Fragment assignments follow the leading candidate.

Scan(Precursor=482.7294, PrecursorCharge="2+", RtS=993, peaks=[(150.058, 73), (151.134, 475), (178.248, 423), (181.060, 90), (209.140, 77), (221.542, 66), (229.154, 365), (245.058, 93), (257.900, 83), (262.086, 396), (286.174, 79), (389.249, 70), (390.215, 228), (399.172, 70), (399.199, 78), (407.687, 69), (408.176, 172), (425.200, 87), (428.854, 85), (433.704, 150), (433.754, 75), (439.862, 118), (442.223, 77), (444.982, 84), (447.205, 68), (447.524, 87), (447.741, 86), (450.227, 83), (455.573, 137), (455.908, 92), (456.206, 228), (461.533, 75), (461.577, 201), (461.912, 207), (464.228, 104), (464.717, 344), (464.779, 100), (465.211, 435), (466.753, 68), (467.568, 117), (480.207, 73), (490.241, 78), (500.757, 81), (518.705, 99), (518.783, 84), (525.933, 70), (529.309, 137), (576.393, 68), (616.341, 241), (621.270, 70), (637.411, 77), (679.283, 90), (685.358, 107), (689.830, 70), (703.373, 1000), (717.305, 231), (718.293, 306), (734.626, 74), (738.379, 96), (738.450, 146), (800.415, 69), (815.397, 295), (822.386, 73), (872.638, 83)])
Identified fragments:
229.154,y2
245.058,b2-NH3
262.086,b2
286.174,y3
408.176,b8-H2O++
529.309,y5
616.341,y6
679.283,b6
685.358,y7-H2O
703.373,y7
718.293,b7-H2O
Peptide call: NM(ox)SSSRGPL (confidence 0.99)
Chemical formula: C37H65N13O15S
Mass error: -0.1 ppm
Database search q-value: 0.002
Order not fixed by the main ion series: N1-M2, S5-R6, P8-L9

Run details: Organism: Homo sapiens. Sample details: material: CD34-enriched hematopoietic progenitor cells from mobilized blood; clinical group: benign (no hematological malignancy); extract: HLA class I peptides (W6/32 immunoaffinity); method: nano-LC-MS/MS, Orbitrap Fusion Lumos, CID, positive. Sample preparation did not include digestion with a protease. Peptide fragmentation: CID.